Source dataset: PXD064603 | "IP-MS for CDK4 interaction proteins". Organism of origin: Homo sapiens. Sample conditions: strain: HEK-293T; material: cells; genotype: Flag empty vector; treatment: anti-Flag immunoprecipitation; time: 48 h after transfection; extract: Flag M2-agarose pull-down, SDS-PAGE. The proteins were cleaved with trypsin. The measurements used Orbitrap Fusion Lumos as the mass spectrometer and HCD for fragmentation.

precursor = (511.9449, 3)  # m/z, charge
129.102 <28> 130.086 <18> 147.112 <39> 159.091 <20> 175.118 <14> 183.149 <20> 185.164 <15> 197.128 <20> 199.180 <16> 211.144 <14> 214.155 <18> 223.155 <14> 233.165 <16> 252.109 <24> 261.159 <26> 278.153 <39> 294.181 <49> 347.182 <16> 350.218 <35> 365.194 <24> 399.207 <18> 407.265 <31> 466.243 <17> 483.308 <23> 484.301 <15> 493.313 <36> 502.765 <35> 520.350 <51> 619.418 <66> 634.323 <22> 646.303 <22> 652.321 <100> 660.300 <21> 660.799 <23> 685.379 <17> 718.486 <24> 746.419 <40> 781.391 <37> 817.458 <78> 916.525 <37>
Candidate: AAAQVLNTLWQYR, probability 0.90
Calculated monoisotopic mass: 1532.8100 Da
Mass error: +1.9 ppm
Matched intensity: 13%
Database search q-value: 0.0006
Precursor neutral mass: 1532.813 Da
Fragment annotation:
imm(W): 159.091
y1: 175.118
y3: 466.243
y4: 652.321